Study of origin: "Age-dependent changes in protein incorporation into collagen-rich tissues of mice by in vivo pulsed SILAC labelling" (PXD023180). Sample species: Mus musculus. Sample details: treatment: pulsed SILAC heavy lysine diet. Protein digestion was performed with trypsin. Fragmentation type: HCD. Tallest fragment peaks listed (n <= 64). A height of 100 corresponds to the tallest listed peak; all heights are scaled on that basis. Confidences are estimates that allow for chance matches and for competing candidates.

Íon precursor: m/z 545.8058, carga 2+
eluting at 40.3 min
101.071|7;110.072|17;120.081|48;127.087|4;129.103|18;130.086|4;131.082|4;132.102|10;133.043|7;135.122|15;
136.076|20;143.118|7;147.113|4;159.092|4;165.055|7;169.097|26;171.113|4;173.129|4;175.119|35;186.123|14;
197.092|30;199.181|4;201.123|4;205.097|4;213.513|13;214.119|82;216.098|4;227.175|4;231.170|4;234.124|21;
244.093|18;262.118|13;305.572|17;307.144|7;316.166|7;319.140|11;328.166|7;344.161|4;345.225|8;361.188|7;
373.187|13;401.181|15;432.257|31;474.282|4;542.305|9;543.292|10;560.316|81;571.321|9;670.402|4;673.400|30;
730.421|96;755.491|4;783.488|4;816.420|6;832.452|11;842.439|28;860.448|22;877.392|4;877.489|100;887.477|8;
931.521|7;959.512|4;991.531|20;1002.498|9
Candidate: VNFGIQSAVR, almost certain, 99%
Modifications: none
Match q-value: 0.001
Protein: Bone marrow proteoglycan (Prg2, Q61878)
Residues: 142-151
Order not shown by the fragments: A8-V9
Peak assignments:
101.071	imm Q
120.081	imm F
143.118	int. GI-28
171.113	int. GI
175.119	y(1)
186.123	a(2)
197.092	b(2)-17
205.097	int. FG
214.119	b(2)
216.098	int. QS
234.124	int. NF-28
262.118	int. NF
319.140	int. NFG
344.161	b(3)-17
345.225	y(3)
361.188	b(3)
401.181	b(4)-17
432.257	y(4)
542.305	y(5)-18
543.292	y(5)-17
560.316	y(5)
673.400	y(6)
730.421	y(7)
877.489	y(8)
991.531	y(9)